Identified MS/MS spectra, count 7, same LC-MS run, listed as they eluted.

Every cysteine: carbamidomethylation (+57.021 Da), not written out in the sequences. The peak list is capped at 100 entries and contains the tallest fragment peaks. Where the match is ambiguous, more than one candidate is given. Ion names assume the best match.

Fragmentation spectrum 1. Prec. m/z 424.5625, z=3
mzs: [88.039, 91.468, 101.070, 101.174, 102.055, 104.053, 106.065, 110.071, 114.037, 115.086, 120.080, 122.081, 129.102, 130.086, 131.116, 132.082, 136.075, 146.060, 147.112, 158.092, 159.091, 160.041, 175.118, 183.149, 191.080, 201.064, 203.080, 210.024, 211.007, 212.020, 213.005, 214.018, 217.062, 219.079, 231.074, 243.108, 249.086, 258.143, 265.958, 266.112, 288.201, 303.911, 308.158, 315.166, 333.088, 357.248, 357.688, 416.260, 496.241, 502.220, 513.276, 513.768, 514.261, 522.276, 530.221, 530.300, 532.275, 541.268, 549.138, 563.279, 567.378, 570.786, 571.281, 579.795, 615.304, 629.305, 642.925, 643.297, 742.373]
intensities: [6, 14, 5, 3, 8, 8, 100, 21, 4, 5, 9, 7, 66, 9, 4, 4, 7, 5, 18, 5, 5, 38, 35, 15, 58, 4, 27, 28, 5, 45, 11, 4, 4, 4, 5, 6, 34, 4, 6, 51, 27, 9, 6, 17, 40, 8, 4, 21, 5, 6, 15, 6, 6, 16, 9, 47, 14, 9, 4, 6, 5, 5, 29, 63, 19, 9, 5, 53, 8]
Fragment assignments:
- imm. D, 88.039
- imm. Q, 101.070
- imm. E, 102.055
- y1-NH3, 158.092
- y1, 175.118
- y2, 288.201
- y3, 416.260
- y4-NH3, 513.276
- y8-NH3 2+, 513.768
- b4, 514.261
- y8 2+, 522.276
- int. DREE, 530.221
- y4, 530.300
- y9-H2O 2+, 570.786
- y9-NH3 2+, 571.281
- y9 2+, 579.795
- a5, 615.304
- b5, 643.297
- b6, 742.373
Proposed sequence: IDREEVNQLR - secure, 99%
Matched intensity: 33%
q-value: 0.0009
Observed mass: 1270.666 Da

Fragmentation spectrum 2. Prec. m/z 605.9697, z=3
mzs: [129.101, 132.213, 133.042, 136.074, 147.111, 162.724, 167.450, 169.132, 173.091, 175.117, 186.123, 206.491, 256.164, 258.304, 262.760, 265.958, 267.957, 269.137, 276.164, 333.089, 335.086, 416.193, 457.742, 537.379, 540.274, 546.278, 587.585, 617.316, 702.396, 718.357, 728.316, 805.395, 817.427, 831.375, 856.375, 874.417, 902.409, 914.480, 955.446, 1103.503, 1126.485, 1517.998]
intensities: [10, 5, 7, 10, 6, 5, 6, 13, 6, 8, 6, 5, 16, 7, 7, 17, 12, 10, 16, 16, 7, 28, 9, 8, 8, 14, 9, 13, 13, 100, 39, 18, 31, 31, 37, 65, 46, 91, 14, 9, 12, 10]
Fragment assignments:
- imm. C(cam), 133.042
- int. TA, 173.091
- y1, 175.117
- b7 2+, 416.193
- y8 2+, 457.742
- y4, 546.278
- y5, 617.316
- y6, 718.357
- y7, 817.427
- b7, 831.375
- a8, 874.417
- b8, 902.409
- y8, 914.480
Proposed sequence: SLRECQGAPVTASHFR - probable, 90%
Matched intensity: 56%
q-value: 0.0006
Observed mass: 1814.887 Da

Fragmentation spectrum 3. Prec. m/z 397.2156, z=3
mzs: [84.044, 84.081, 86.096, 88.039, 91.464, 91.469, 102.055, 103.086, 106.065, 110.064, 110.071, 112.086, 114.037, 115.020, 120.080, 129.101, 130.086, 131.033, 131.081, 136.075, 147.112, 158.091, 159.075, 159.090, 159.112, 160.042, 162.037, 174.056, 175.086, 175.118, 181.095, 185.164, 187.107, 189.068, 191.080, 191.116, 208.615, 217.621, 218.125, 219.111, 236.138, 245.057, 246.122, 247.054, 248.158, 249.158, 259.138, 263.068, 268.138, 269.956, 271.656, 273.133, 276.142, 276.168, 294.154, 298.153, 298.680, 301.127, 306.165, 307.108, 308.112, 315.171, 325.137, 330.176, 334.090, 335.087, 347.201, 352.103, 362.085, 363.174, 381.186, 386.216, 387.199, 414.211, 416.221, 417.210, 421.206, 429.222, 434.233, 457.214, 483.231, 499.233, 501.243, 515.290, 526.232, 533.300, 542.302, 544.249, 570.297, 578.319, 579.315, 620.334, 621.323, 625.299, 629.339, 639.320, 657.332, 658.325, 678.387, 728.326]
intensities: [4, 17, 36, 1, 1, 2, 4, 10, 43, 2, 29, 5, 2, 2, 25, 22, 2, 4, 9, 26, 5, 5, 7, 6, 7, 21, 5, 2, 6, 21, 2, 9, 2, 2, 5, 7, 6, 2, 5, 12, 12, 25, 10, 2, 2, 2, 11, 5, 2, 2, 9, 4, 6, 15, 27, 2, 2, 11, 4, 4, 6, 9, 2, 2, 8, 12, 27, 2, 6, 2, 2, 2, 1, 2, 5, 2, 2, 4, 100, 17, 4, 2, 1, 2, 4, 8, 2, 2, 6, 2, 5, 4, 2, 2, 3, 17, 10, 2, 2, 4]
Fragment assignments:
- imm. L/I, 86.096
- imm. H, 110.071
- imm. R-NH3, 112.086
- a2, 129.101
- int. SA-CO, 131.081
- imm. Y, 136.075
- y1-NH3, 158.091
- int. SA, 159.075
- int. SV-CO, 159.112
- y1, 175.118
- int. SV, 187.107
- y4-H2O 2+, 208.615
- y4 2+, 217.621
- y2-NH3, 259.138
- int. HY-CO, 273.133
- b3-H2O, 276.142
- y2, 276.168
- b3, 294.154
- int. HY, 301.127
- y3-NH3, 330.176
- y3, 347.201
- int. HYI, 414.211
- y4-H2O, 416.221
- y4-NH3, 417.210
- a4, 429.222
- y4, 434.233
- b4, 457.214
- int. HYIS, 501.243
- y5-H2O, 515.290
- y5, 533.300
- a5, 542.302
- b5, 570.297
- y6, 620.334
- a6, 629.339
- b6-H2O, 639.320
- b6, 657.332
Proposed sequence: GVHYISVSATR - secure, 99%
Matched intensity: 55%
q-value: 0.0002
Observed mass: 1188.625 Da

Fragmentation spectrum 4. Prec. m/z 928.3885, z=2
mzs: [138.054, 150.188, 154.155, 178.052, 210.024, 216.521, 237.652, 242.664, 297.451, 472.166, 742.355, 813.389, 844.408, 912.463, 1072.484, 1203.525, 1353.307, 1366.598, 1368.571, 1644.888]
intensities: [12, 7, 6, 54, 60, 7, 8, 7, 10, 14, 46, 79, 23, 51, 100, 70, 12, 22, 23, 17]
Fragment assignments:
- b5-H2O, 472.166
- y7, 742.355
- y8, 813.389
- y9, 912.463
- y10, 1072.484
- y11, 1203.525
- y12, 1366.598
Proposed sequence: SDEGTYMCVATNSAGHR - probable, 90%
Matched intensity: 61%
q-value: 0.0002
Observed mass: 1854.762 Da

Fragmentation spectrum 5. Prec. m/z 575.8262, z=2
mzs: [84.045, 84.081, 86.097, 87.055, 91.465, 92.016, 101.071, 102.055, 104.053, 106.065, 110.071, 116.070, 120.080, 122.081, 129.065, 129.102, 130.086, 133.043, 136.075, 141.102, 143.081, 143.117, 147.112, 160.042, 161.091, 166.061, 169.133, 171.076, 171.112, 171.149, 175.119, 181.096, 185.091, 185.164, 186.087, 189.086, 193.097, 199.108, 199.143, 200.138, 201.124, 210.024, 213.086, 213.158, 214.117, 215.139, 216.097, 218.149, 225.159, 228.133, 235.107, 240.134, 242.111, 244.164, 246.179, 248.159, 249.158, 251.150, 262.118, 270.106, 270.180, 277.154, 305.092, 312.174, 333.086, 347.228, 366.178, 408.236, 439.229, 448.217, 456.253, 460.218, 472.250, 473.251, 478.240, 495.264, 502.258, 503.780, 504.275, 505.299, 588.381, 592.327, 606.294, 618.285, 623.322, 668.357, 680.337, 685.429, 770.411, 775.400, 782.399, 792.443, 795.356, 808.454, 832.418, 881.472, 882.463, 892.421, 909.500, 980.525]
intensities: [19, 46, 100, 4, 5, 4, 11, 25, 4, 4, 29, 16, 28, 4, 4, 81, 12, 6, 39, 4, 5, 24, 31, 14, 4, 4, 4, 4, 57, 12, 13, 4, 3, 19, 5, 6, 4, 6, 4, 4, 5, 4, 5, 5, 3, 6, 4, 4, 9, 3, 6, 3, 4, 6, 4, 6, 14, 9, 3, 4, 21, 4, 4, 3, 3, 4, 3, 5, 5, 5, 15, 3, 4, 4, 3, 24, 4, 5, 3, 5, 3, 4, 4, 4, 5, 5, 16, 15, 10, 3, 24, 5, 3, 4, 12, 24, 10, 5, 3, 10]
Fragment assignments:
- imm. K-NH3, 84.081
- imm. N, 87.055
- y1-H2O, 129.102
- y1-NH3, 130.086
- imm. Y, 136.075
- a2, 143.117
- y1, 147.112
- b2, 171.112
- y2, 246.179
- b3, 270.180
- y3, 347.228
- int. VNYA, 448.217
- y5, 505.299
- y6, 668.357
- y7, 782.399
- y8, 881.472
- y9, 980.525
Proposed sequence: VAVVNYASTVK - secure, 99%
Matched intensity: 37%
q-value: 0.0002
Observed mass: 1149.638 Da

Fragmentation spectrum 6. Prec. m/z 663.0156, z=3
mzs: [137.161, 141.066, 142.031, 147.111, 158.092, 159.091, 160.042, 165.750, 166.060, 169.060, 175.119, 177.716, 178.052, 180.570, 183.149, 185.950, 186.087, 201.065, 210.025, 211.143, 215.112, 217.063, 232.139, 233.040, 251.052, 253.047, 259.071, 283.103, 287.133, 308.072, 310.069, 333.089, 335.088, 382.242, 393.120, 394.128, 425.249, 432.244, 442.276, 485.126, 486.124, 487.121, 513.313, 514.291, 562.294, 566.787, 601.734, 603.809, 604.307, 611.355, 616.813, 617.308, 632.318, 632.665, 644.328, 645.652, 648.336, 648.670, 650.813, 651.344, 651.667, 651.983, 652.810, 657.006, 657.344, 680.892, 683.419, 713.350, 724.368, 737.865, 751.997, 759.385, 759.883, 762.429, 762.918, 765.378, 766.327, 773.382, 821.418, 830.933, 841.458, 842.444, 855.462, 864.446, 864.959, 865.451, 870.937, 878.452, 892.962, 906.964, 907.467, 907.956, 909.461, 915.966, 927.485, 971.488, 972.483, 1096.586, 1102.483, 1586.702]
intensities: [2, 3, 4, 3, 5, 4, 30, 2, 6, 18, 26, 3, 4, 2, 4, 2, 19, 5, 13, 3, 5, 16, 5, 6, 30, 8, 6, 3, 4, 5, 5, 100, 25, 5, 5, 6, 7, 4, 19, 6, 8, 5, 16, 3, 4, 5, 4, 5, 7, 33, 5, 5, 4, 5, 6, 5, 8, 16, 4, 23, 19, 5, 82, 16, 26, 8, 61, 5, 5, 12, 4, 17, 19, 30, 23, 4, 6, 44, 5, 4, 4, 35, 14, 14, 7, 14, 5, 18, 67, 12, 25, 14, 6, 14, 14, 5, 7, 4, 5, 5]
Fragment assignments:
- a2, 158.092
- b2-NH3, 169.060
- y1, 175.119
- int. PL-CO, 183.149
- b2, 186.087
- int. PL, 211.143
- y2-NH3, 215.112
- y2, 232.139
- b3, 287.133
- y4-NH3, 425.249
- y4, 442.276
- y5, 513.313
- b9 2+, 566.787
- y12 2+, 611.355
- b11 2+, 652.810
- precursor-H2O 3+, 657.006
- precursor-NH3 3+, 657.344
- y13-NH3 2+, 680.892
- y7, 683.419
- b13 2+, 737.865
- y14-NH3 2+, 762.429
- b6, 766.327
- b14 2+, 773.382
- y15-NH3 2+, 842.444
- y9, 855.462
- b16 2+, 878.452
- y16-NH3 2+, 892.962
- b17 2+, 906.964
- b17 2+ 13C, 907.467
Proposed sequence: GQTCYRPLRGDGLAPLGR - secure, 99%
Matched intensity: 49%
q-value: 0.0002
Observed mass: 1986.025 Da

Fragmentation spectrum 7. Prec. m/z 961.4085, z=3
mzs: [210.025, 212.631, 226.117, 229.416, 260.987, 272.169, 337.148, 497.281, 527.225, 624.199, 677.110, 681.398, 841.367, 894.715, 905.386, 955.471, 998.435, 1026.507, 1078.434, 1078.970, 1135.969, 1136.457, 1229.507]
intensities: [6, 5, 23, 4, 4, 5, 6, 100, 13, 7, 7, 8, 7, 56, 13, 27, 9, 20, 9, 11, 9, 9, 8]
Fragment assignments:
- int. APG, 226.117
- y2, 272.169
- b4-H2O, 337.148
- y5, 497.281
- int. PGAWD, 527.225
- y7, 681.398
- y17 2+, 905.386
- y9, 955.471
- y19 2+, 998.435
- y10, 1026.507
- y21 2+, 1135.969
Proposed sequence: EAPGAWDCSVENGGCEHACNAIPGAPR - probable, 90%
Matched intensity: 64%
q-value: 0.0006
Observed mass: 2881.204 Da

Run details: This one is from Homo sapiens. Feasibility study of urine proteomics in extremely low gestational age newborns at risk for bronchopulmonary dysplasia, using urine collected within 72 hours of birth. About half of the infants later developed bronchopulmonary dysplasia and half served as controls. The sample: material: urine; time: within 72 hours of birth; extract: MStern Blotting tryptic digest. For digestion, trypsin was used. Peptides were fragmented with HCD and the spectra were recorded on Q Exactive.